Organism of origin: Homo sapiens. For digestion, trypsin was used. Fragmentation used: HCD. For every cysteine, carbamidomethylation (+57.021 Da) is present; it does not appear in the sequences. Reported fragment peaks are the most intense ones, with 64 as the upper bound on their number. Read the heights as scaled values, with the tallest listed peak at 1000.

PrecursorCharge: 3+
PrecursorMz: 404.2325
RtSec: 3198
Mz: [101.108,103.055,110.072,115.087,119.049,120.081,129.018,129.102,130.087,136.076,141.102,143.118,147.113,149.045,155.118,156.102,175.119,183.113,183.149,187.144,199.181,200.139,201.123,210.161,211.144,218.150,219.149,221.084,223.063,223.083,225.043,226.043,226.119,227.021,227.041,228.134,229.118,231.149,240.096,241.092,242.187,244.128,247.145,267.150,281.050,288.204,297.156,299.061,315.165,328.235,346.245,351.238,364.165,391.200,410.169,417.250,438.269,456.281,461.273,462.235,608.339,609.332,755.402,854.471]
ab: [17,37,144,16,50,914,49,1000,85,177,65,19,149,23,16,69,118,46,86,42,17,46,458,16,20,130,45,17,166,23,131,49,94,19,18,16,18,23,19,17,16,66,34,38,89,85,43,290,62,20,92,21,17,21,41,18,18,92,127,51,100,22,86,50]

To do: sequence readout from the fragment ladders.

Precursor: m/z 404.2325; charge: 3+; neutral mass: 1209.676 Da.

Starting from water plus a proton (19.018), the y series reads from the C-terminus:
y1 147.113: +128.095 = K
y2 218.150: +71.037 = A
y3 346.245: +128.095 = K
y4 461.273: +115.028 = D
y5 608.339: +147.066 = F
y6 755.402: +147.063 = F
y7 854.471: +99.069 = V
MH+ exceeds the last y ion by 356.21, corresponding to an unresolved gap

b series from the N-terminal end, starting value H+ (1.007):
b2 229.118: +228.111 = a gap (could be D + L/I, or E + V, or M + P, in either order)
b4 456.281: +227.163 = a gap (could be K + V, in either order)

Between the cleavages of b 229.118 and y 854.471, by the precursor mass: 128.10 = K

Reading, N- to C-terminus: [228.111]KVFFDKAK (unresolved stretches are given as masses).

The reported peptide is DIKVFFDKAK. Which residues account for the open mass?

228.111: DI, 228.111 by calculation
Total: 1209.676 Da calculated, 1209.676 Da from the precursor.

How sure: near certain, 99%
Fragment assignments:
129.102  y1-H2O
120.081  Imm-F
201.123  a2
147.113  y1
218.150  y2
461.273  y4
608.339  y5
346.245  y3
456.281  b4
755.402  y6
130.087  y1-NH3
315.165  internal DKA
462.235  internal FDKA
854.471  y7
200.139  y2-H2O
410.169  internal FFD
391.200  internal FDK
328.235  y3-H2O
229.118  b2
438.269  b4-H2O
101.108  Imm-K